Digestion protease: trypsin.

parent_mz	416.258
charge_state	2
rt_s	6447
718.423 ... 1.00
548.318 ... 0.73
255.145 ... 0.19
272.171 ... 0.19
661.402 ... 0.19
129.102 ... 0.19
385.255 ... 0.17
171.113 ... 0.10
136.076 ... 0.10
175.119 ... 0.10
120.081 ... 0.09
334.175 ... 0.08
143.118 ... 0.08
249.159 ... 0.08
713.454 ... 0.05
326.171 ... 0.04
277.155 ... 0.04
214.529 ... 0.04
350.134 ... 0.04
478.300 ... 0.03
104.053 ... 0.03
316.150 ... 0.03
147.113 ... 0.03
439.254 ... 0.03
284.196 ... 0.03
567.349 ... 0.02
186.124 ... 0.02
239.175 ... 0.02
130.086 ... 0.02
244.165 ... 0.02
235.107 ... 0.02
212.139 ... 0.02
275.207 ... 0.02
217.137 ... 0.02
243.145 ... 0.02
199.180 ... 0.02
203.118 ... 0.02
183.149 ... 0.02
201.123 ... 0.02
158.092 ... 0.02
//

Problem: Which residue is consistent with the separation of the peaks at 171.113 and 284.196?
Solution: The gap equals 113.083 and corresponds to leucine or isoleucine (L/I), which has a residue mass of 113.084.

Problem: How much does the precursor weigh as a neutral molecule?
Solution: The value is 830.501 Da, the product of (m/z − 1.00728) and 2.

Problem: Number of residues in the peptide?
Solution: The peptide has 7 residues.

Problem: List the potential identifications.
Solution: {"IGIYIPR": "near certain"}

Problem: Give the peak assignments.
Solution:
- 136.08: Y immonium
- 143.12: a2
- 158.09: y1-17
- 171.11: b2
- 175.12: y1
- 249.16: int(IY-28)
- 255.15: y2-17
- 272.17: y2
- 277.16: int(IY)
- 284.20: b3
- 334.18: int(GIY)
- 385.26: y3
- 548.32: y4
- 661.40: y5
- 718.42: y6

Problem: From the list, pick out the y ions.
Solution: y1, y2, y3, y4, y5 and y6.

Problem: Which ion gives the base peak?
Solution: The ion observed at m/z 718.423 is y6. It represents the last 6 residues (GIYIPR), charge 1+.

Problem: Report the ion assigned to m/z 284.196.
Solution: That peak, m/z 284.196, is b3: the first 3 residues (IGI), charge 1+.

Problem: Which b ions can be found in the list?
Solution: b2 and b3.